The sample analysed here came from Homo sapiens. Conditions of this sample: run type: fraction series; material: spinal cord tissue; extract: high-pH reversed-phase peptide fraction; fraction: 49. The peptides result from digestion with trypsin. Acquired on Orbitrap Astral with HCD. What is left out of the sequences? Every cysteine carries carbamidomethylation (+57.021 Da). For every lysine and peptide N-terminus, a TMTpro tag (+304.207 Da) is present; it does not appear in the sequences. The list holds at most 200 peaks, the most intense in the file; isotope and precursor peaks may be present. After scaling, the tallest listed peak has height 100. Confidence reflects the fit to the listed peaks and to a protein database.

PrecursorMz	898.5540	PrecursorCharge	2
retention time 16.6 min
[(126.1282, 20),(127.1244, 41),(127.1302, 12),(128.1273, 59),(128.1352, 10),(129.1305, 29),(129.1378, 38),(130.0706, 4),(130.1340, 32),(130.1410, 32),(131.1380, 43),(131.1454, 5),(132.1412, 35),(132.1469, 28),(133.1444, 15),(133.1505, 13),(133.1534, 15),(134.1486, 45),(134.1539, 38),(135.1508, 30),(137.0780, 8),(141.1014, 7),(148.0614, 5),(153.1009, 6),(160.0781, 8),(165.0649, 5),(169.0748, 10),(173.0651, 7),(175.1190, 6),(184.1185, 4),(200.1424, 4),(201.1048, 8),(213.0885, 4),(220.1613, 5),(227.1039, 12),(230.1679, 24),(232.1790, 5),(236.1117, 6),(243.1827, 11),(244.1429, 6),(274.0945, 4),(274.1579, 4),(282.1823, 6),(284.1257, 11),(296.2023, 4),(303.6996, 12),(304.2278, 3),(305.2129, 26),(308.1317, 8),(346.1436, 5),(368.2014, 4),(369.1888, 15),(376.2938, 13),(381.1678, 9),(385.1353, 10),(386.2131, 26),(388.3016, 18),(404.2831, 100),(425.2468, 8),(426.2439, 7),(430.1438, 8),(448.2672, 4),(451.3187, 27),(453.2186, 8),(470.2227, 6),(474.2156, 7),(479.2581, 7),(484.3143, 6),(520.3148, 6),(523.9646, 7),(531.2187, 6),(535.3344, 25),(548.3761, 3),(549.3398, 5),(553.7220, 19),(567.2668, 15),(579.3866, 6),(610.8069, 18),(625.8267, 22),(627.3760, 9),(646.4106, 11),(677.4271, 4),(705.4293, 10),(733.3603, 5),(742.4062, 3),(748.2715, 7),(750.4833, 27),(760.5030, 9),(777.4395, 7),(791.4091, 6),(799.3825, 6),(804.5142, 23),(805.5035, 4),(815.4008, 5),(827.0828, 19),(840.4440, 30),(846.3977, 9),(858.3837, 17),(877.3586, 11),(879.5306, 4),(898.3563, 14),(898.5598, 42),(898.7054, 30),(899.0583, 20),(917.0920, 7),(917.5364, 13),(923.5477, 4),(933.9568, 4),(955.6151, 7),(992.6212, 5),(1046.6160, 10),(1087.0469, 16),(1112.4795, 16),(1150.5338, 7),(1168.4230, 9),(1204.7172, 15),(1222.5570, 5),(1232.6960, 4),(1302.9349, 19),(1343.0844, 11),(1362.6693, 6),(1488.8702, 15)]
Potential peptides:
1) VMGLVLEWIK - 99%
Modifications: only the fixed ones
Error: +0.4 ppm
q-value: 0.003
Precursor neutral mass: 1795.093 Da
Termini: one end was not made by the enzyme
Stretches of unproven order: M2-L4
Fragment matches: 451.3187 = y1; 750.4833 = y3; 879.5306 = y4; 992.6212 = y5; 404.2831 = b1; 705.4293 = b4; 1046.6160 = b7; 1232.6960 = b8; 376.2938 = a1; 898.5598 = precursor^2+; 305.2129 = whole tag; 126.1282 = tag reporter; 127.1244 = tag reporter; 127.1302 = tag reporter; 128.1273 = tag reporter; 128.1352 = tag reporter; 129.1305 = tag reporter; 129.1378 = tag reporter; 130.1340 = tag reporter; 130.1410 = tag reporter; 131.1380 = tag reporter; 131.1454 = tag reporter; 132.1412 = tag reporter; 132.1469 = tag reporter; 133.1444 = tag reporter; 133.1505 = tag reporter; 133.1534 = tag reporter; 134.1486 = tag reporter; 134.1539 = tag reporter; 135.1508 = tag reporter; 899.0583 = precursor^2+ 13C